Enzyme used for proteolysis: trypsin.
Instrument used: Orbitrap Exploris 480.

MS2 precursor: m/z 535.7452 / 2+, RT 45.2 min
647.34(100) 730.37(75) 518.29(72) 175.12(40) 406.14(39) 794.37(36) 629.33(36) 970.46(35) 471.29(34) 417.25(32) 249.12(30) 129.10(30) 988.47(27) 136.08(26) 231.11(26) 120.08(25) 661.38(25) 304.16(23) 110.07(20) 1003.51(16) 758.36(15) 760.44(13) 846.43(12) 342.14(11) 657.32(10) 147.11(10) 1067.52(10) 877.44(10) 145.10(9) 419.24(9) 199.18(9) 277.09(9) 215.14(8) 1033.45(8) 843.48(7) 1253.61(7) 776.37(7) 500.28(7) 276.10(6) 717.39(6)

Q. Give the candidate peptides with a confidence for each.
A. {"EFM(+15.99)ETIER": "99%"}

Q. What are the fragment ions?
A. y1 (175.12) | y2 (304.16) | y3 (417.25) | y4 (518.29) | y5 (647.34) | y6 (794.37) | y4-18 (500.28) | y5-18 (629.33) | y6-64 (730.37) | y6-18 (776.37) | y7-64 (877.44) | b3-18 (406.14) | a2 (249.12) | int TI (215.14) | int M(+15.99)E (277.09) | imm. F (120.08)

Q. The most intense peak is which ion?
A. The signal at m/z 647.34 is annotated y5: the last 5 residues (ETIER), charge 1+.

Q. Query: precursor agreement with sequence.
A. Since the calculated m/z is 535.7448, the error works out to +0.8 ppm.

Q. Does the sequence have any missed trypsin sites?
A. No site was missed.